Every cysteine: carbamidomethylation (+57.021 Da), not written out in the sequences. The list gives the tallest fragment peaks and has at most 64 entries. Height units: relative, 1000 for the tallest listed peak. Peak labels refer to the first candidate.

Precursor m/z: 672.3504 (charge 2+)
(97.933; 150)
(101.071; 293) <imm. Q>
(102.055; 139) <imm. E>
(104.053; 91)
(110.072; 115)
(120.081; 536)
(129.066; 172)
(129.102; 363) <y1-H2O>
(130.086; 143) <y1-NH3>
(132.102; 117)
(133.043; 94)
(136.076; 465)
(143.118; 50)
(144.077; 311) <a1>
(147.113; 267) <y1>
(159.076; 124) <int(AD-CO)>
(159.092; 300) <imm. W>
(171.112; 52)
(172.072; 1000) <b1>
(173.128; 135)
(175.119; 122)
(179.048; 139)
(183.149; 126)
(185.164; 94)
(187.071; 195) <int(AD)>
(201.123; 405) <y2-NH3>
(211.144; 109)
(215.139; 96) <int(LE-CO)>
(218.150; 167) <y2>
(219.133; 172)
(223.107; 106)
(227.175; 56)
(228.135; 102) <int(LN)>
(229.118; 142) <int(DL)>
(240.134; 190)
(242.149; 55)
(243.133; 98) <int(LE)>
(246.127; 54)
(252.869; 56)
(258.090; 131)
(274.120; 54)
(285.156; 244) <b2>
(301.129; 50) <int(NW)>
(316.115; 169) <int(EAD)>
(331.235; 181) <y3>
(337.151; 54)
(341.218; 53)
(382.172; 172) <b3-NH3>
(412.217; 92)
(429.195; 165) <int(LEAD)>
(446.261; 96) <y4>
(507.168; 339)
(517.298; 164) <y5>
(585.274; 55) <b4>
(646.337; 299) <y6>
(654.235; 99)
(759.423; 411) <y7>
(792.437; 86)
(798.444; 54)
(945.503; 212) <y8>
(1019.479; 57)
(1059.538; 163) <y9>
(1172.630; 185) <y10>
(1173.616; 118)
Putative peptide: (carb)-QLNWLEADLAK (highly likely)
Modified residues: carbamylation on the N-terminus
Calculated mass: 1342.6881 Da
Mass error: -1.4 ppm
Matched intensity: 60%
Bond coverage: 10 of 10
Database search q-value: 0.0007
From protein: Purple acid phosphatase (NEMVEDRAFT_v1g208279, A7S863)
Order not fixed by the main ion series: none

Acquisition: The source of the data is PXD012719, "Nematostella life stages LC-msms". The material is from Nematostella vectensis. The digestion used trypsin. The fragmentation method was HCD, and the measurements were made on Q Exactive.